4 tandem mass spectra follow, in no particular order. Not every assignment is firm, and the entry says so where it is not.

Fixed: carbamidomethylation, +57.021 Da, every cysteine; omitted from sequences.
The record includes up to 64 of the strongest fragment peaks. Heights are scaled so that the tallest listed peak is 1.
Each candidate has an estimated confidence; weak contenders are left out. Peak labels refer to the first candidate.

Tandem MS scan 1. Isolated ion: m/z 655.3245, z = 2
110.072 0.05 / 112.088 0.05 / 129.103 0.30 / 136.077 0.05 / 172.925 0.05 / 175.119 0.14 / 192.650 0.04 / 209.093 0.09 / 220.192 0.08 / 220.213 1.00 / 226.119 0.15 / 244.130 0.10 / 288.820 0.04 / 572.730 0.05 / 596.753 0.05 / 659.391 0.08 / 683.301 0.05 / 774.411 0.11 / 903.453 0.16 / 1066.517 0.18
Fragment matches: y1 (175.119), y10 (1066.517), b2 (244.130), y9-CH4SO (903.453), b2-H2O (226.119), immonium R-NH3 (112.088)
First choice: KDVSVTVGM[+15.9949]DSR (60%)
Neutral mass: 1308.634 Da

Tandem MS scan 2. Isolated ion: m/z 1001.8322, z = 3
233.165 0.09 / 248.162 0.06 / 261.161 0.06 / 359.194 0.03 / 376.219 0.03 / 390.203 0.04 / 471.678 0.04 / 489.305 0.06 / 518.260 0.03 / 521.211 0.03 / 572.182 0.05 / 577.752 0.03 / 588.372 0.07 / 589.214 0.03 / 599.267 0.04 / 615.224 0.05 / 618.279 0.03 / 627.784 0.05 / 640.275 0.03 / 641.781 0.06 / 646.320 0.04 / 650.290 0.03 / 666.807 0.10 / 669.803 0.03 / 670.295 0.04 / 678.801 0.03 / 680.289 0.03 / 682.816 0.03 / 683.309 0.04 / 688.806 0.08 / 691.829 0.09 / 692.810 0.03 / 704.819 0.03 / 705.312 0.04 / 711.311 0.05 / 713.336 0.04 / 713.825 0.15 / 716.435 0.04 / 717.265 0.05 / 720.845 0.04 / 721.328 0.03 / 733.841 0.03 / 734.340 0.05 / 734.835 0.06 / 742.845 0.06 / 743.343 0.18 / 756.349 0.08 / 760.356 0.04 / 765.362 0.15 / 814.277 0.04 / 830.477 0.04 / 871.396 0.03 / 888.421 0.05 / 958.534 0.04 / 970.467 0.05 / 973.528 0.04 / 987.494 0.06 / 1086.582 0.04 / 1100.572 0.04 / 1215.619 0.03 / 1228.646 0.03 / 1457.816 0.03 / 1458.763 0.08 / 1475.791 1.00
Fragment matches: b2 (261.161), b3 (390.203), b4 (518.260), b5 (646.320), b6 (760.356), b7 (888.421), b8 (987.494), b9 (1100.572), b12 (1458.763), b6-NH3 (743.343), b7-NH3 (871.396), b8-NH3 (970.467), a2 (233.165)
First choice: FLEQQNQVLETKWELLQQLDLNNC (90%)
Monoisotopic mass: 3002.4808 Da | Share of listed intensity explained: 19% | Bonds covered: 9 of 23 | Neutral mass: 3002.475 Da | Specificity: one end was not made by the enzyme | Stretches of unproven order: F1-L2, E10-K12, W13-C24

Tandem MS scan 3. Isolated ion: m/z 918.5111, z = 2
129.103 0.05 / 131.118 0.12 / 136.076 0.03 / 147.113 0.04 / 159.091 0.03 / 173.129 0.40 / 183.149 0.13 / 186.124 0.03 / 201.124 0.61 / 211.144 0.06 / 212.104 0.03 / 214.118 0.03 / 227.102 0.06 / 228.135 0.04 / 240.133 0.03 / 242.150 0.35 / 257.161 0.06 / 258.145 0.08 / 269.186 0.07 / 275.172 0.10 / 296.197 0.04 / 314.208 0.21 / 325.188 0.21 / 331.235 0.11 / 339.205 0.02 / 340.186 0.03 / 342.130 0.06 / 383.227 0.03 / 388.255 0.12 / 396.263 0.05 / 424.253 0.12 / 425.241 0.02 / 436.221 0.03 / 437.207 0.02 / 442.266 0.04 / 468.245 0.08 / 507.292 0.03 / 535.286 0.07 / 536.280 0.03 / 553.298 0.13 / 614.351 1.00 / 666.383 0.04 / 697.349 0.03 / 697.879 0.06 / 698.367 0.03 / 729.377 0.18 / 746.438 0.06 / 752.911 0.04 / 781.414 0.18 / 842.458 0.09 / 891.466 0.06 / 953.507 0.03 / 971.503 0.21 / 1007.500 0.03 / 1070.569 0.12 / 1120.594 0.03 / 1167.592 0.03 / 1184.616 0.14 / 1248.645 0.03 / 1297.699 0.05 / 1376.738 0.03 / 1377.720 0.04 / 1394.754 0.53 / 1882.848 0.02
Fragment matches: y6 (697.349), y10 (1184.616), y11 (1297.699), y12 (1394.754), b2 (228.135), b4 (442.266), y10-NH3 (1167.592), y12-H2O (1376.738), y12-NH3 (1377.720), b4-H2O (424.253), b4-NH3 (425.241), immonium Y (136.076)
First choice: LNTIPLFVQLLYSSVE (65%)
Neutral mass: 1835.008 Da

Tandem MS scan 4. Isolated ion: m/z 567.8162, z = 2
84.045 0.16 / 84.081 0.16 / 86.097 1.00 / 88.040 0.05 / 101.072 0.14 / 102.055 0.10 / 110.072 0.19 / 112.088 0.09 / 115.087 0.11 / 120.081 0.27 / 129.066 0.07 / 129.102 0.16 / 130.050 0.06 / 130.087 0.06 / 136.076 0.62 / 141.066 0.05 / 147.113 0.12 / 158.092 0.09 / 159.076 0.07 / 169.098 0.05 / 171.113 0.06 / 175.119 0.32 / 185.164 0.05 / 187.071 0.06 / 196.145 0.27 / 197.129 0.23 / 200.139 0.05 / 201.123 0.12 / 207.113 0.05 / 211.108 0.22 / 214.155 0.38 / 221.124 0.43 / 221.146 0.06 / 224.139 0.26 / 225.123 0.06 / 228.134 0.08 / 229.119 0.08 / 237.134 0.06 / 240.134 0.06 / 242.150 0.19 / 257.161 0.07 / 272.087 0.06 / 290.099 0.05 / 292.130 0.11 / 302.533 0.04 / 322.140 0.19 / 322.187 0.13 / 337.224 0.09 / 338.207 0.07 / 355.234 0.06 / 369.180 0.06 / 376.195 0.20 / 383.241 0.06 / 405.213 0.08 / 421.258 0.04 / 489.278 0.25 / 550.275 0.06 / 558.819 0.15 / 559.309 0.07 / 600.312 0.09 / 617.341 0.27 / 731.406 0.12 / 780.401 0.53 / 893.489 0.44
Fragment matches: y1 (175.119), y7 (780.401), y8 (893.489), b2 (129.066), b3 (242.150), b4 (355.234), y1-NH3 (158.092), b3-H2O (224.139), b4-H2O (337.224), a2 (101.072), a3 (214.155), parent-NH3(2+) (559.309), int GI (171.113), immonium L/I (86.097), immonium R-NH3 (112.088), immonium F (120.081)
First choice: AGIIFVGSTNR (50%)
Neutral mass: 1133.618 Da

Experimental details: Protease: trypsin. The peptide ions were fragmented by HCD; the mass spectrometer was Q Exactive HF.